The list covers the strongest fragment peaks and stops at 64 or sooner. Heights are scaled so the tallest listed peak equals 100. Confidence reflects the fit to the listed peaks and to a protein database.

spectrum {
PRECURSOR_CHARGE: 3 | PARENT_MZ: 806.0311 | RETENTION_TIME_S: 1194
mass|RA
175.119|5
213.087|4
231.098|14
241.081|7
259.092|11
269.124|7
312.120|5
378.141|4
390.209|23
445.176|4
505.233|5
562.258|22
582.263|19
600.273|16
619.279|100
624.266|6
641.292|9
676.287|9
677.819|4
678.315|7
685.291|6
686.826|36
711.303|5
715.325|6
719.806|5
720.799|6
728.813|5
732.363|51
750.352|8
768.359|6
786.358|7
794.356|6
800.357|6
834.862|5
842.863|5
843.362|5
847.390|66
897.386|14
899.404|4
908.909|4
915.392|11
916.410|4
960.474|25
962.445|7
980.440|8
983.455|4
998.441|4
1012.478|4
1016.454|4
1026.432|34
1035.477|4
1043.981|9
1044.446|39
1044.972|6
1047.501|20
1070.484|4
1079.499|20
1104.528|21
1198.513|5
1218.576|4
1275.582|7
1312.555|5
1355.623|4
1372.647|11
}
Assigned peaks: 175.119: y1, 231.098: a2, 241.081: b2-H2O, 259.092: b2, 269.124: int PGN, 312.120: b3-H2O, 390.209: y4, 445.176: int PAM(+15.99)E, 505.233: y5, 562.258: y6, 582.263: b6-H2O, 600.273: b6, 619.279: y7, 676.287: b14-H2O^2, 677.819: y15-H2O^2, 678.315: y15-NH3^2, 685.291: b14^2, 686.826: y15^2, 719.806: b15-H2O^2, 728.813: b15^2, 732.363: y8, 750.352: b8-H2O, 768.359: b8, 800.357: prec-NH3^3, 842.863: b17^2, 843.362: b17^2 isotope, 847.390: y9, 897.386: b9-H2O, 899.404: b18^2, 908.909: y19^2, 915.392: b9, 960.474: y10, 980.440: b10-CH4SO, 1026.432: b10-H2O, 1035.477: y22-NH3^2, 1043.981: y22^2, 1044.446: b10, 1047.501: y11, 1079.499: y23^2, 1104.528: y12, 1198.513: b12, 1218.576: y13, 1275.582: y14, 1312.555: b13, 1355.623: y15-NH3, 1372.647: y15
Proposed peptides:
1) EEAGGRPAM(+15.99)EPGNGSLDLGGDSAGR | firm
Modified residues: oxidation on M9
Molecular formula: C95H154N32O40S
Calculated monoisotopic mass: 2415.0721 Da
Matched intensity: 88%
Taxon: Homo sapiens
Observed mass: 2415.071 Da
Stretches of unproven order: G4-R6, P7-A8, S22-G24

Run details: Species: Homo sapiens. Sample conditions: run type: fraction series; strain: Jurkat; material: cell lysate; extract: ubiquitinated peptides (COFRADIC enrichment); method: Q Exactive. Fragmented by HCD.